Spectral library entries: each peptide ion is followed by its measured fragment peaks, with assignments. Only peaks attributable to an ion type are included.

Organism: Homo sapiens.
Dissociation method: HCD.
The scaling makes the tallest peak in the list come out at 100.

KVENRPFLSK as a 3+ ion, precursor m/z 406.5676
129.101 100 y1-H2O
130.085 33 y1-NH3
147.112 28 y1
211.142 8 b2-NH3
216.133 17 y2-H2O
234.143 33 y2
305.667 5 b5-NH3(2+)
347.227 8 y3
382.181 4 internal ENR-H2O
400.190 8 internal ENR
400.893 17 parent-NH3(3+)
401.229 21 internal RPF
422.244 4 y7-H2O(2+)
427.727 12 b7-NH3(2+)
431.248 16 y7(2+)
484.270 4 b8-NH3(2+)
486.765 9 y8-H2O(2+)
495.769 20 y8(2+)
496.269 21 y8(2+)+i
499.258 13 internal VENR
515.268 4 internal NRPF
527.788 5 b9-NH3(2+)
528.287 5 b9-NH3(2+)+i
545.302 36 y9(2+)
545.804 42 y9(2+)+i
591.343 9 y5
854.439 4 b7-NH3
861.483 8 y7
990.532 4 y8
Assignment confidence: 0.99